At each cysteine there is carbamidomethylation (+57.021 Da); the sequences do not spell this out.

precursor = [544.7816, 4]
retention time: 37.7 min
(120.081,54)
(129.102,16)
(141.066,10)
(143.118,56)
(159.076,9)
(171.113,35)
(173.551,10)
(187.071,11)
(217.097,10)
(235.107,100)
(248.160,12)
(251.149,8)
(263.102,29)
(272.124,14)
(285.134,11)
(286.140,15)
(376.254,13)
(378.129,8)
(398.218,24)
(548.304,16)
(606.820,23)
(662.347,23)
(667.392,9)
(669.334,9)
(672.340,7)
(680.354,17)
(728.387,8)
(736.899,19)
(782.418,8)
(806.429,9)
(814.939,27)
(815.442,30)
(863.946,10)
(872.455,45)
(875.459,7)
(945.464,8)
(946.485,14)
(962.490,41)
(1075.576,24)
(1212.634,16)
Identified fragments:
248.16 → y2
376.25 → y3
548.30 → y5
662.35 → y6
875.46 → y8
962.49 → y9
1075.58 → y10
1212.63 → y11
606.82 → y11^2
680.35 → y12^2
736.90 → y13^2
814.94 → y15^2
872.46 → y16^2
669.33 → y18^3
171.11 → b2
286.14 → b3
129.10 → y1-H2O
945.46 → y9-NH3
728.39 → y13-NH3^2
806.43 → y15-NH3^2
863.95 → y16-NH3^2
143.12 → a2
159.08 → internal AD-CO
187.07 → internal AD
235.11 → internal DF-CO
251.15 → internal HI
263.10 → internal DF
272.12 → internal DGV
285.13 → internal FH
378.13 → internal DFD
398.22 → internal LFH
120.08 → immonium F
815.44 → y15^2 iso1
Best match: VADFDGVLFHISNVNGDKTK (very strong, 99%)
PTMs: none; Precursor mass error: +0.6 ppm; Explained intensity: 92%; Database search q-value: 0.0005; Order not shown by the fragments: V1-A2, G6-V7, N13-V14, G16-D17, T19-K20

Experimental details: Proteolysis: trypsin. MS used: Orbitrap Fusion.